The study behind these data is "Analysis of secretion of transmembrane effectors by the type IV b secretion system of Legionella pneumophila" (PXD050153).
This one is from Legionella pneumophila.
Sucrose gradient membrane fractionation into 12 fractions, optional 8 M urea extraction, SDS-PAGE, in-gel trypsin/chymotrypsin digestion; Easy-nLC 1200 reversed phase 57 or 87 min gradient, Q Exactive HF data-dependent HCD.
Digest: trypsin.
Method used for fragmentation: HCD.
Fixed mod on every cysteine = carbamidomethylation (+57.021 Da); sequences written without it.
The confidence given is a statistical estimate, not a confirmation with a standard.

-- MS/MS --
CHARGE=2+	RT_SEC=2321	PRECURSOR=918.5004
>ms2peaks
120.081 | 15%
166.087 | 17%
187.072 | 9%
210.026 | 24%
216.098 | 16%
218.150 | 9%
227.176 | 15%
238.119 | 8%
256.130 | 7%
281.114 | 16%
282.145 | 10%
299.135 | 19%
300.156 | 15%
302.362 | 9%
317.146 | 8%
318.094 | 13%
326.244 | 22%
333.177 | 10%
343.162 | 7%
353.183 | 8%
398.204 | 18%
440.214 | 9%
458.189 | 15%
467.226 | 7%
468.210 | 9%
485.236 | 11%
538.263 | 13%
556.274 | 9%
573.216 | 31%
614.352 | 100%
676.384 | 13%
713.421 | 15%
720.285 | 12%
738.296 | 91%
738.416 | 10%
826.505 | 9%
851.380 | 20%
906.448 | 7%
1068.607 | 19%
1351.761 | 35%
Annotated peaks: {"218.150": "y2", "333.177": "y3", "614.352": "y6", "713.421": "y7", "826.505": "y8", "1068.607": "y10", "1351.761": "y13", "676.384": "y13²⁺", "187.072": "b2", "300.156": "b3", "485.236": "b5", "282.145": "b3-H2O", "353.183": "b4-H2O", "467.226": "b5-H2O", "468.210": "b5-NH3", "299.135": "NPS internal", "398.204": "NPSV internal"}
Putative IDs: {"EGLANPSVNQLVPALDAK": 0.99}
Modifications: none
Error: +4.0 ppm
Matched intensity: 44%
Bonds covered: 9 of 17
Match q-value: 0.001
Measured neutral mass: 1834.986 Da
Order not shown by the fragments: E1-G2, A4-N5, P6-V8, N9-Q10, P13-L15, A17-K18